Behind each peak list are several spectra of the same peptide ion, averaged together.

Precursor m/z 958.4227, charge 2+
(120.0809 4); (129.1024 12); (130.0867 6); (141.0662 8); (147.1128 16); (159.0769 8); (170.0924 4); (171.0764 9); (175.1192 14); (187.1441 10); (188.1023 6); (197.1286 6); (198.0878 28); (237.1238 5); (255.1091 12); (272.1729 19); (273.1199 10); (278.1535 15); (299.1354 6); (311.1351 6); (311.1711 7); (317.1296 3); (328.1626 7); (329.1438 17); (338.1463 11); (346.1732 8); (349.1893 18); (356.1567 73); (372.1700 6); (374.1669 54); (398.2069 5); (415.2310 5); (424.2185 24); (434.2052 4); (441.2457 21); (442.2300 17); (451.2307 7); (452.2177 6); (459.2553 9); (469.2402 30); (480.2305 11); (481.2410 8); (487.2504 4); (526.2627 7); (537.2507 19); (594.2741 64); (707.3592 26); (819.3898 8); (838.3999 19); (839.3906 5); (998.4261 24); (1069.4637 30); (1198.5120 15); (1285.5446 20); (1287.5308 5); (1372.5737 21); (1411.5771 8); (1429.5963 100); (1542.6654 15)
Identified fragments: {"147.1128": "y1+ +K", "278.1535": "y2+ +M", "349.1893": "y3+ +A", "480.2305": "y4+ +M", "537.2507": "y5+ +G", "594.2741": "y6+ +G", "707.3592": "y7+ +L", "838.3999": "y8+ +M", "998.4261": "y9+ +C(cam)", "1069.4637": "y10+ +A", "1198.5120": "y11+ +E", "1285.5446": "y12+ +S", "1372.5737": "y13+ +S", "1429.5963": "y14+ +G", "1542.6654": "y15+ +I", "159.0769": "b2+ +GT", "273.1199": "b3+ +N", "374.1669": "b4+ +T", "487.2504": "b5+ +I", "129.1024": "y1-H2O+", "130.0867": "y1-NH3+", "1411.5771": "y14-H2O+", "141.0662": "b2-H2O+", "255.1091": "b3-H2O+", "356.1567": "b4-H2O+", "469.2402": "b5-H2O+", "526.2627": "b6-H2O+", "346.1732": "a4+", "459.2553": "a5+", "317.1296": "internal GGMA", "839.3906": "y8+ iso1"}
Rank 1: GTNTIGSSEAC(cam)MLGGMAMK
Posterior probability: 0.99
Molecular formula: C75H130N22O28S4; Share of listed intensity explained: 71%; Bonds covered: 17 of 18; Order not fixed by the main ion series: G1-T2

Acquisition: Sample: Escherichia coli. Fragmentation was done with HCD.